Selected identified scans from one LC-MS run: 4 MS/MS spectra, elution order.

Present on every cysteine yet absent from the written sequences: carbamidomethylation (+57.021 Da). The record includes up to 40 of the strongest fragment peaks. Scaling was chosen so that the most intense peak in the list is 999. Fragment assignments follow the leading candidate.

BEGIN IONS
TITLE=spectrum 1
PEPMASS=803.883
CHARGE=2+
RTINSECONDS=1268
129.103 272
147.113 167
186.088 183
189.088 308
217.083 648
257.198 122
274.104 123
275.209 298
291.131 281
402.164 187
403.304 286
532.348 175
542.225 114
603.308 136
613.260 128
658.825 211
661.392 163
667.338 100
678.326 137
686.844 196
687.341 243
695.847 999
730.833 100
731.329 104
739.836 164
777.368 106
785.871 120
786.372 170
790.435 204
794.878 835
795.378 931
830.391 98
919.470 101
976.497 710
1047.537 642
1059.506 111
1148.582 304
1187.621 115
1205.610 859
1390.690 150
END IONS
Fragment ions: 147.113 = y1, 275.209 = y2, 403.304 = y3, 532.348 = y4, 661.392 = y5, 790.435 = y6, 919.470 = y7, 976.497 = y8, 1047.537 = y9, 1148.582 = y10, 1205.610 = y11, 603.308 = y11 2+, 667.338 = y12 2+, 1390.690 = y13, 695.847 = y13 2+, 217.083 = b2, 274.104 = b3, 402.164 = b4, 730.833 = b14 2+, 129.103 = y1-H2O, 257.198 = y2-H2O, 658.825 = y12-NH3 2+, 686.844 = y13-H2O 2+, 687.341 = y13-NH3 2+, 542.225 = b6-H2O, 613.260 = b7-H2O, 189.088 = a2, 794.878 = p-H2O 2+, 795.378 = p-NH3 2+, 186.088 = GQ internal, 731.329 = b14 2+ M+1
Best hit: SEGQGTAGEEEEKKK (0.99)
Calculated mass: 1605.7482 Da
From protein: Density-regulated protein (DENR, O43583)

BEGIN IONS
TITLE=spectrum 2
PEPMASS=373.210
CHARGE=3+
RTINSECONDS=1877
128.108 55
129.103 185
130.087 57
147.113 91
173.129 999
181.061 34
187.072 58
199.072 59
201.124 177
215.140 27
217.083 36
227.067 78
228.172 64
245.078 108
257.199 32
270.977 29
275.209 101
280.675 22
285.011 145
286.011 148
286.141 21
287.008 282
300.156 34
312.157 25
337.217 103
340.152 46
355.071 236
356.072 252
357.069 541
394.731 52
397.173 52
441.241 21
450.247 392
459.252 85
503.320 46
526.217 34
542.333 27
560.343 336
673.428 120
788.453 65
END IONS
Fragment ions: 147.113 = y1, 275.209 = y2, 503.320 = y4, 560.343 = y5, 280.675 = y5 2+, 673.428 = y6, 337.217 = y6 2+, 788.453 = y7, 394.731 = y7 2+, 459.252 = y8 2+, 201.124 = b2, 129.103 = y1-H2O, 130.087 = y1-NH3, 257.199 = y2-H2O, 542.333 = y5-H2O, 450.247 = y8-H2O 2+, 312.157 = b3-H2O, 173.129 = a2, 187.072 = GE internal, 217.083 = ED-CO internal, 227.067 = ED-H2O internal, 228.172 = VK internal, 245.078 = ED internal, 286.141 = DLG internal, 300.156 = LGE internal
Best hit: SIEDLGEVKK (0.99)
Calculated mass: 1116.6027 Da
From protein: Density-regulated protein (DENR, O43583)

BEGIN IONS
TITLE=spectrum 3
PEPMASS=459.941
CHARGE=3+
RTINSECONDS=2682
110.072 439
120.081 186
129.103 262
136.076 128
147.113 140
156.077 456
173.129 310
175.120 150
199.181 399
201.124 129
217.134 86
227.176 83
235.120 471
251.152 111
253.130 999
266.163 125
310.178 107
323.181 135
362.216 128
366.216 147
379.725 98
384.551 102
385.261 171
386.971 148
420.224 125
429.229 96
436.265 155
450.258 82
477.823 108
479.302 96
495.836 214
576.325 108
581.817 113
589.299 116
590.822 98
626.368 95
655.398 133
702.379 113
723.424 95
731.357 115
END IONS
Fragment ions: 156.077 = y1, 253.130 = y2, 366.216 = y3, 479.302 = y4, 626.368 = y5, 723.424 = y6, 362.216 = y6 2+, 576.325 = y9 2+, 384.551 = y9 3+, 227.176 = b2, 655.398 = b5, 450.258 = b7 2+, 235.120 = y2-H2O, 199.181 = a2, 251.152 = LH internal, 266.163 = HK internal, 429.229 = HKY internal, 110.072 = Imm-H, 120.081 = Imm-F, 136.076 = Imm-Y
Best hit: LLHKYPFILPH (0.99)
Calculated mass: 1376.7969 Da

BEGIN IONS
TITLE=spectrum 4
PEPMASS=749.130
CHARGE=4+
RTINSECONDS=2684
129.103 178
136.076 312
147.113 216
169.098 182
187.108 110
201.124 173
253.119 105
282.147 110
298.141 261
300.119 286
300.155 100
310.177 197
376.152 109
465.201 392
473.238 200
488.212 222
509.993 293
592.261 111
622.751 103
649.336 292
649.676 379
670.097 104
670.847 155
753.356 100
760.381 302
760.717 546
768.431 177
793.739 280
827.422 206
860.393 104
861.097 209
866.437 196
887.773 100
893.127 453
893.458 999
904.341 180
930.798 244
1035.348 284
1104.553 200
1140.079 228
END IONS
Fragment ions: 147.113 = y1, 473.238 = y5, 649.336 = y19 3+, 1104.553 = y21 2+, 1140.079 = y22 2+, 760.381 = y22 3+, 893.127 = y26 3+, 670.097 = y26 4+, 187.108 = b2, 129.103 = y1-H2O, 169.098 = b2-H2O, 298.141 = b3-H2O, 282.147 = PTT-H2O internal, 300.155 = PTT internal, 649.676 = y19 3+ M+1, 760.717 = y22 3+ M+1, 893.458 = y26 3+ M+1
Best hit: VSEPTTVAFDVRPGGVVHSFSHNVGPGDK at M+1 (0.90)
Calculated mass: 2991.4839 Da
From protein: Myeloid-derived growth factor (MYDGF, Q969H8)

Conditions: The origin of the sample is Homo sapiens. These are HCD spectra.